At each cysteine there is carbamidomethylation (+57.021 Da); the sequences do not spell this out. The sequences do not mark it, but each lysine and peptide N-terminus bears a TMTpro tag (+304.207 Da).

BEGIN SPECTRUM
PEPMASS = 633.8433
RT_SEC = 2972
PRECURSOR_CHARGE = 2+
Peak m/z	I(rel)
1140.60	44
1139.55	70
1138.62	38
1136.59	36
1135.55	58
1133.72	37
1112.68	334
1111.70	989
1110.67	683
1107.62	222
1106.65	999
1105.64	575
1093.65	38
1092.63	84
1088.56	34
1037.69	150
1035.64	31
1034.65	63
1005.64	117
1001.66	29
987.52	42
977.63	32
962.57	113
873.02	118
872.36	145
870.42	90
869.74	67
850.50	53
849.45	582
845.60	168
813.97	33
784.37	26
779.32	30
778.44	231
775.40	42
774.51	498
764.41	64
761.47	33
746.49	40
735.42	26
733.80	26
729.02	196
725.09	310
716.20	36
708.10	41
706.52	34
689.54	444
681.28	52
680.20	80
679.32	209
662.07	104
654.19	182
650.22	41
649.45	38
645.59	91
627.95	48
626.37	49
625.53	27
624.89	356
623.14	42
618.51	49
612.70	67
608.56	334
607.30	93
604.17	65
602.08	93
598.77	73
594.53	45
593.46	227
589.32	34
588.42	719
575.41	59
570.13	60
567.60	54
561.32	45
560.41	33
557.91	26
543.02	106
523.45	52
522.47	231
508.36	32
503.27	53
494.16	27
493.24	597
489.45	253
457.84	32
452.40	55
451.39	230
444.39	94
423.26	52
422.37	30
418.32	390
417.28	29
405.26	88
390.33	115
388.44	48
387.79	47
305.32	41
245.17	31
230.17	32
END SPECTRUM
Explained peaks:
422.37 y3 +CSR
493.24 y4 +A
679.32 y6 +GE
778.44 y7 +V
849.45 y8 +A
418.32 b1 +L
489.45 b2 +A
588.42 b3 +V
645.59 b4 +G
774.51 b5 +E
845.60 b6 +A
1005.64 b7 +C
1092.63 b8 +S
245.17 y2-NH3
405.26 y3-NH3
987.52 b7-H2O
390.33 a1
560.41 a3
746.49 a5
977.63 a7
624.89 parent-H2O++
494.16 y4 isotope
589.32 b3 isotope
680.20 y6 isotope
775.40 b5 isotope
779.32 y7 isotope
850.50 y8 isotope
1093.65 b8 isotope
ID: LAVGEACSR
Certainty: 99%
Lower-ranked matches: none in contention
Chemical formula: C46[13C]7H92N14[15N]2O17S
Error: -0.2 ppm
Intensity explained: 35%
Backbone bonds with an ion: 8 of 8
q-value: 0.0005

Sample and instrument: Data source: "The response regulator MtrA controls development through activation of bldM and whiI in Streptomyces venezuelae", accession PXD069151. Species sampled: Streptomyces venezuelae. Conditions of this sample: strain: NRRL B-65442; material: mycelium from agar colonies; time: 5 days; mixed channels: wild type and mtrA deletion, each on MYM agar and R2YE agar; genome: NZ_CP018074.1. Digestion protease: trypsin. Run on Orbitrap Eclipse, fragmented with CID. Fragment masses are of low resolution, good to about 0.5 m/z.